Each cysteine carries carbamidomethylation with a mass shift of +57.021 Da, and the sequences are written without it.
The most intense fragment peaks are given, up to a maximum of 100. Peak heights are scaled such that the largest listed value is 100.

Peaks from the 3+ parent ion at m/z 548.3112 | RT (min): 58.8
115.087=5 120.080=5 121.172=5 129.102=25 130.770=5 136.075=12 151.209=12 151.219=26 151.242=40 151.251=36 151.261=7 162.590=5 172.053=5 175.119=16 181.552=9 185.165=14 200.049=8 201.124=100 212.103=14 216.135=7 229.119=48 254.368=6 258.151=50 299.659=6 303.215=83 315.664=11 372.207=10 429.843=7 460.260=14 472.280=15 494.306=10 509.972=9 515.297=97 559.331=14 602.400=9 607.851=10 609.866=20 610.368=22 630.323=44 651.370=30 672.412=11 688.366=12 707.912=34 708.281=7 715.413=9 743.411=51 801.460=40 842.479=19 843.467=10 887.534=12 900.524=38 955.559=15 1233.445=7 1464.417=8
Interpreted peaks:
y1	175.119
y2	303.215
y4	515.297
y4++	258.151
y5	630.323
y5++	315.664
y6	743.411
y6++	372.207
y7	842.479
y8	955.559
y10++	607.851
y11++	651.370
y12++	707.912
y13+++	509.972
b2	229.119
b6	688.366
b7	801.460
b8	900.524
a2	201.124
internal SK	216.135
internal LSKM	460.260
Candidate: DLLSKMLVIDPDKR
How sure: 0.99
Modifications: none; Calculated mass: 1641.9124 Da; Mass error: -0.4 ppm; Intensity explained: 65%; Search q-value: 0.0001; Protein: Mitogen-activated protein kinase 9 (MAPK9, P45984); Precursor neutral mass: 1641.912 Da; Residues the ladder does not order: K5-M6, P11-D12

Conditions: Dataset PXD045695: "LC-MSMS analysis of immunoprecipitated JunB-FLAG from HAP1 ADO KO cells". The biological material was derived from Homo sapiens. Experimental condition: strain: HAP1; material: cells; genotype: ADO knockout, transfected with JUNB-FLAG plasmid; health: chronic myelogenous leukemia derived cell line; treatment: non-targeting control siRNA; dose: 25 nM siRNA; medium: IMDM; extract: JUNB-FLAG immunoprecipitation (Flag-Trap), Arg-C digest. Spectra were recorded on Orbitrap Eclipse using HCD fragmentation.